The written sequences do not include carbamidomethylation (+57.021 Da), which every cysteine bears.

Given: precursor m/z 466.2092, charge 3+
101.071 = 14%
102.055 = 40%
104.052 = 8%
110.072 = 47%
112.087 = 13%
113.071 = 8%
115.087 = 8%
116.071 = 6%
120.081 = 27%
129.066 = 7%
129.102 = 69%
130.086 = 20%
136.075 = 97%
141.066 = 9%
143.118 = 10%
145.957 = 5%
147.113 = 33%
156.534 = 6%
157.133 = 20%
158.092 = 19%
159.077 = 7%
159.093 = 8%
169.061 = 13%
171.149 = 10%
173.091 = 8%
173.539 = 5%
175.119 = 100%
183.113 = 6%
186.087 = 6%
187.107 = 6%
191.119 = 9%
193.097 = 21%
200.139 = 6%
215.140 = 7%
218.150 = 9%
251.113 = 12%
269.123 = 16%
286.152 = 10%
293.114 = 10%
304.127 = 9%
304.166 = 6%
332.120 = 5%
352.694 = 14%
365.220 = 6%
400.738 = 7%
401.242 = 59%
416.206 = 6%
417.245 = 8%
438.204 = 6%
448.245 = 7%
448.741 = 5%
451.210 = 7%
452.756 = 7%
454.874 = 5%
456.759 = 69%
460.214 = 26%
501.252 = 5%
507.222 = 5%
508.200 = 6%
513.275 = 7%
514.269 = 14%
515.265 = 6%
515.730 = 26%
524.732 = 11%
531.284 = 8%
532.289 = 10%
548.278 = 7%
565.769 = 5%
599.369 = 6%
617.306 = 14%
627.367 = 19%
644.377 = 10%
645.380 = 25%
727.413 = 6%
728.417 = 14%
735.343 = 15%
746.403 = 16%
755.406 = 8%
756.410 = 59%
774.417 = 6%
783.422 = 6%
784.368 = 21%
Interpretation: QGYESNTHDFAK - almost certain, 99%
Molecular formula: C60H85N17O22; Monoisotopic mass: 1395.6055 Da; Error: +0.2 ppm; Matched intensity: 38%; Bond coverage: 7 of 11; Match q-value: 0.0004; Neutral mass: 1395.606 Da
Peak annotations:
y1	147.113
y2	218.150
y3	365.220
y3²⁺	183.113
y5	617.306
y8²⁺	460.214
y9²⁺	524.732
b2	186.087
y1-H2O	129.102
y1-NH3	130.086
y2-H2O	200.139
y8-H2O²⁺	451.210
y9-H2O²⁺	515.730
b2-NH3	169.061
b3-NH3	332.120
b9-NH3²⁺	508.200
a1	101.071
a2	158.092
immonium E	102.055
immonium H	110.072
immonium F	120.081
immonium Y	136.075

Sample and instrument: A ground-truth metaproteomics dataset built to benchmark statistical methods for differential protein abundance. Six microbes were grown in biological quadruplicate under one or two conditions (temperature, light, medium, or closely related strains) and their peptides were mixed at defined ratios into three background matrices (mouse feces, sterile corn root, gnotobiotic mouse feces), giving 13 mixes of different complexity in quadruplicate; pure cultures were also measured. The digest was prepared with trypsin. Instrument used: Orbitrap Exploris 480. Fragmentation used: HCD.